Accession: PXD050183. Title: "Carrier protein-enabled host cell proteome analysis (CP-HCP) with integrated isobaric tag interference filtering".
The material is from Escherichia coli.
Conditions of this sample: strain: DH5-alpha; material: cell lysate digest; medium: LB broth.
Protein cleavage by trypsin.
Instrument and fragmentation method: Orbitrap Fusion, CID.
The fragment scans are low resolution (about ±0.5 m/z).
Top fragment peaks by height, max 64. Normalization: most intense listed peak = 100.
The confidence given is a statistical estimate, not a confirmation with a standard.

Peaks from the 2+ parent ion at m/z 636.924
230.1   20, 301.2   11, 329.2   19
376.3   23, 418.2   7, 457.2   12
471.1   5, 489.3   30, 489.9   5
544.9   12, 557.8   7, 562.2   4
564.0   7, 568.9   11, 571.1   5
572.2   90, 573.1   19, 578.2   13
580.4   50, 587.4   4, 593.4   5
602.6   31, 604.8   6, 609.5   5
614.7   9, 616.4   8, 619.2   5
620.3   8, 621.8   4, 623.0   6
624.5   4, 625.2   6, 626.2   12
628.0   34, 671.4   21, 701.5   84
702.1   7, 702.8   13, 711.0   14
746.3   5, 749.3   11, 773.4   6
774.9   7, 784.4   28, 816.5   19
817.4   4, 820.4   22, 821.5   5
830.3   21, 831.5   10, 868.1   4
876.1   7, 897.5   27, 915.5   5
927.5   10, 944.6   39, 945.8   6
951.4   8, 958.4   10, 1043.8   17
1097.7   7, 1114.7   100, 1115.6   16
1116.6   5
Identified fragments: 301.2 a1 | 329.2 b1 | 376.3 y1 | 457.2 b2 | 489.3 y2 | 572.2 b3 | 573.1 b3 13C | 602.6 y3 | 628.0 precursor-H2O++ | 671.4 b4 | 701.5 y4 | 784.4 b5 | 816.5 y5 | 817.4 y5 13C | 897.5 b6 | 927.5 y6-NH3 | 944.6 y6
Possible identities:
- (tmt)-VQDVILK(tmt)	0.99
Mods: a TMT 6/10/11-plex tag on the N-terminus and a TMT 6/10/11-plex tag on K7 | Monoisotopic mass: 1271.8219 Da | Cleavages seen: 6 of 6 | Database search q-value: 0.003 | Protein: Bifunctional aldehyde-alcohol dehydrogenase AdhE (adhE, P0A9Q8) | Residues: 282-288 | Organism: Escherichia coli | Neutral mass: 1271.833 Da